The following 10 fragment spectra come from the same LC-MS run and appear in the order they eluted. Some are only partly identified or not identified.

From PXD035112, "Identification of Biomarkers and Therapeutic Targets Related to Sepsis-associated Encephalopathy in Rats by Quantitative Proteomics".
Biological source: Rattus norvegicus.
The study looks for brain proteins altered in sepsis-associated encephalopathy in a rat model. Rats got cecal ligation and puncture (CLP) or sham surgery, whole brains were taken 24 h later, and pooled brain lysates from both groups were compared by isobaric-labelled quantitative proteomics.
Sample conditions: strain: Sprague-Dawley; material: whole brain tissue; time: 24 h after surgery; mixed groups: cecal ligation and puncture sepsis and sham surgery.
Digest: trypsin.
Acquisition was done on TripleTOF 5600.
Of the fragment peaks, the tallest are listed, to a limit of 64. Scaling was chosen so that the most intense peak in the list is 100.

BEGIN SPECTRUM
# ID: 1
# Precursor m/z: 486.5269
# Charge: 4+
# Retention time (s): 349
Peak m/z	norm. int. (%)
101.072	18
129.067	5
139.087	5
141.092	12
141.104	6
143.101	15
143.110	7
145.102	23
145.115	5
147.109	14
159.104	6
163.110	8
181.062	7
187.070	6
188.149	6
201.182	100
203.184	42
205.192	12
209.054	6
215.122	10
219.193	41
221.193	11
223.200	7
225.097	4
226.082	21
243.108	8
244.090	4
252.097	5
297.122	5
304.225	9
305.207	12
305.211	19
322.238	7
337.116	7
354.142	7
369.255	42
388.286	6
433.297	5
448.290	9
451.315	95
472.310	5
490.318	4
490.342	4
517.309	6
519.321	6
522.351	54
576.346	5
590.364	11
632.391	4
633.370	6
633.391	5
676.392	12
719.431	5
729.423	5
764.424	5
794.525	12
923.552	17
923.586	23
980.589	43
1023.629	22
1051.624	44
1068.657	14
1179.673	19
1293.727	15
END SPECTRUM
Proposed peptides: no peptide assigned

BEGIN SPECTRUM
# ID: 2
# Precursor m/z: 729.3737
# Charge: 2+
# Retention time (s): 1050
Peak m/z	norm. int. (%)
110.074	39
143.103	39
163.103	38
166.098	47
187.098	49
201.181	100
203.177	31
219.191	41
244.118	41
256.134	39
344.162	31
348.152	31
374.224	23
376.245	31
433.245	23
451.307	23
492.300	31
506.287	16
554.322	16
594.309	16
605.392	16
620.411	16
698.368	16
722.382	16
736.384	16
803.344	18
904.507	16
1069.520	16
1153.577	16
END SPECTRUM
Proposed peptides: no confident match

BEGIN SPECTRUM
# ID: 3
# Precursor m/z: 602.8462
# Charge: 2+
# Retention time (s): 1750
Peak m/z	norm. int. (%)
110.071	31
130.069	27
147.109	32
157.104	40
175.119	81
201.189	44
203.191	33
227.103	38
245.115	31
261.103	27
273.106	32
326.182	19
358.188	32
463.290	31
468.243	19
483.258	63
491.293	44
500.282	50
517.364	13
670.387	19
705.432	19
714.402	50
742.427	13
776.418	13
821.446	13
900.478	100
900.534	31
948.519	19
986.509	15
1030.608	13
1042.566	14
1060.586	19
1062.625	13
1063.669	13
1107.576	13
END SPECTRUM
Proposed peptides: no confident match

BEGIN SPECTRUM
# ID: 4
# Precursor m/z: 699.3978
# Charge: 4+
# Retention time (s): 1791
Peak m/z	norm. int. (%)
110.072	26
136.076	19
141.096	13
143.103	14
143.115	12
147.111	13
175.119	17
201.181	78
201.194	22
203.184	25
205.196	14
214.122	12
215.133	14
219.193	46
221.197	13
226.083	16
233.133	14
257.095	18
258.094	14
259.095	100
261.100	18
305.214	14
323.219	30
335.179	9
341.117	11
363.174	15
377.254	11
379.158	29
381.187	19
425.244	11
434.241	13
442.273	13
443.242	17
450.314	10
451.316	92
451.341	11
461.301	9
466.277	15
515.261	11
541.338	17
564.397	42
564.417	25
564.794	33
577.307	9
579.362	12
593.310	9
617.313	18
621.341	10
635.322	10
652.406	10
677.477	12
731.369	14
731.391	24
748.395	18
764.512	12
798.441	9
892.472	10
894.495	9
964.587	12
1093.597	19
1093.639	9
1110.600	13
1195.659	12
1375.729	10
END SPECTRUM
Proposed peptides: {"(itraq8)-VGSHITGGDIYGIVNENSLIK(itraq8)": 0.90}
Bond coverage: 9 of 20
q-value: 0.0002
Annotation: 110.072 [H immonium], 136.076 [Y immonium], 305.214 [cleaved tag], 451.316 [y1], 461.301 [b2], 564.397 [y2], 564.794 [b9^2+], 621.341 [b10^2+], 677.477 [y3], 731.391 [b12^2+], 764.512 [y4], 894.495 [b15^2+], 1110.600 [b9-H2O]

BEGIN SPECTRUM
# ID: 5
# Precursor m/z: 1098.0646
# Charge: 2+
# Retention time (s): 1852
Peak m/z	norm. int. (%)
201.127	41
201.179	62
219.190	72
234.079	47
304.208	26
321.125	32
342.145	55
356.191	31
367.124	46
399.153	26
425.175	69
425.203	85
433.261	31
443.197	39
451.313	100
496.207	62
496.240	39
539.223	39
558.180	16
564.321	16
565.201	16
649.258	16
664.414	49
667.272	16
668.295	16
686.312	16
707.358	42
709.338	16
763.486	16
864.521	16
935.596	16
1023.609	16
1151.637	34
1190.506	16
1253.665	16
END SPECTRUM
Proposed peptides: not identified

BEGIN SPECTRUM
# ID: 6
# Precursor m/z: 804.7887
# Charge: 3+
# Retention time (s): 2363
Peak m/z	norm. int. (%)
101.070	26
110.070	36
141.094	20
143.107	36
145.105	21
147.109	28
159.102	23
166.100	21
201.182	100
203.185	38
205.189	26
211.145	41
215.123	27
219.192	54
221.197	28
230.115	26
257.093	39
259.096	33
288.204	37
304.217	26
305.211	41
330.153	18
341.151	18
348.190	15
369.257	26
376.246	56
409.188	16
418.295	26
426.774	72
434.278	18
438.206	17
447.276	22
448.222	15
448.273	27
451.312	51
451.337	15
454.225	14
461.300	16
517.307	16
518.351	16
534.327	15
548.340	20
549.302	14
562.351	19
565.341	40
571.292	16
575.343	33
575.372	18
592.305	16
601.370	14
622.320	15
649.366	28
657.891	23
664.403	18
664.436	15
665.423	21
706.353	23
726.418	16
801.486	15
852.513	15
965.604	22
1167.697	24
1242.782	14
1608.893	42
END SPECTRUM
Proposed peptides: {"(itraq8)-SEDTTGPITGLALTSVNK(itraq8)": 0.40}
Annotation: 376.246 [y4^2+], 451.312 [y1], 548.340 [y2-NH3], 575.372 [y8^2+], 664.436 [y3], 852.513 [y5], 965.604 [y6]

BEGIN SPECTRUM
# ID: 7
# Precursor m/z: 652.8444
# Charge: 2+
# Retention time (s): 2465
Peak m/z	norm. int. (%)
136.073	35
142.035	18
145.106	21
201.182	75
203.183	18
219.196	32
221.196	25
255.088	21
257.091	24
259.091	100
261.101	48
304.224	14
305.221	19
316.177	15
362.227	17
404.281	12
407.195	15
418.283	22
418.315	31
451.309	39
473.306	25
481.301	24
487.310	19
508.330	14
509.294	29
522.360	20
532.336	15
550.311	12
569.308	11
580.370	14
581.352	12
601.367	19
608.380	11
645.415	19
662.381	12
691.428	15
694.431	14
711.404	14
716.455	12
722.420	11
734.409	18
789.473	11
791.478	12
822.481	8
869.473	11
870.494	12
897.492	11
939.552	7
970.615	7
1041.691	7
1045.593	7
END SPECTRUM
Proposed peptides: not identified

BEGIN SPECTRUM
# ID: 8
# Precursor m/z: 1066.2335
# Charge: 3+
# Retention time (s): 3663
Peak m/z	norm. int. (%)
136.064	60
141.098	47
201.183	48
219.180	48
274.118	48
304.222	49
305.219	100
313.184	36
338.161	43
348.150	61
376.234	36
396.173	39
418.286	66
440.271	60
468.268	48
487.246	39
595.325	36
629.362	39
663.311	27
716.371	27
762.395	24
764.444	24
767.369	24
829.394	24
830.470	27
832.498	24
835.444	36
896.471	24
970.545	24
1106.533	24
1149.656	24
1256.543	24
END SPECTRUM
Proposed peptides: unknown

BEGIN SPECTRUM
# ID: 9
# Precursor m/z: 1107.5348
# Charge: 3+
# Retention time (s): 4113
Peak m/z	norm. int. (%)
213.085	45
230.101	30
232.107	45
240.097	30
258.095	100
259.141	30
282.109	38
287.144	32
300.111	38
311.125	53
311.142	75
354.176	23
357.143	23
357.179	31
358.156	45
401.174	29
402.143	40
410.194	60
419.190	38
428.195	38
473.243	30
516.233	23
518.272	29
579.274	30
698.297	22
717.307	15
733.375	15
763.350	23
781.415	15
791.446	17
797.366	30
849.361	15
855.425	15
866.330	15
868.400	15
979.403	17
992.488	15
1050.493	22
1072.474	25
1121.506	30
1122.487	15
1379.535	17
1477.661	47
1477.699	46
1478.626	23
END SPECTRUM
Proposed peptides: {"(ac)-AQC(cam)VQSVQELIPDSFVPC(cam)VAALC(cam)SDEAER": 0.60}
Annotation: 402.143 [b3], 698.297 [b6-H2O], 797.366 [b7-H2O], 866.330 [y7], 979.403 [y8], 1072.474 [b9], 1121.506 [y10], 1477.661 [y13]

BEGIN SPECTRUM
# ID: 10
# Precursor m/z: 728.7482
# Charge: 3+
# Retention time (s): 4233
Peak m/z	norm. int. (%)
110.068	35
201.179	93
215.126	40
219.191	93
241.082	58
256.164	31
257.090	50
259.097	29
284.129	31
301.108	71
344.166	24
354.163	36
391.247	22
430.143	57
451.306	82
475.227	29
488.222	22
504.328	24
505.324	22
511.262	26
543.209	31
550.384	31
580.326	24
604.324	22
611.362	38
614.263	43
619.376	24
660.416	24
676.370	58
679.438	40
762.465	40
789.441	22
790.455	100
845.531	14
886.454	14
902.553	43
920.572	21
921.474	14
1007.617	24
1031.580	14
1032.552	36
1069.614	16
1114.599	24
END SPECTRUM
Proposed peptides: {"(itraq8)-SLDGLLETMIQEVK(itraq8)": 0.45}
Annotation: 505.324 [b2], 550.384 [y2], 679.438 [y3], 762.465 [a5], 790.455 [b5], 902.553 [y5-H2O], 920.572 [y5]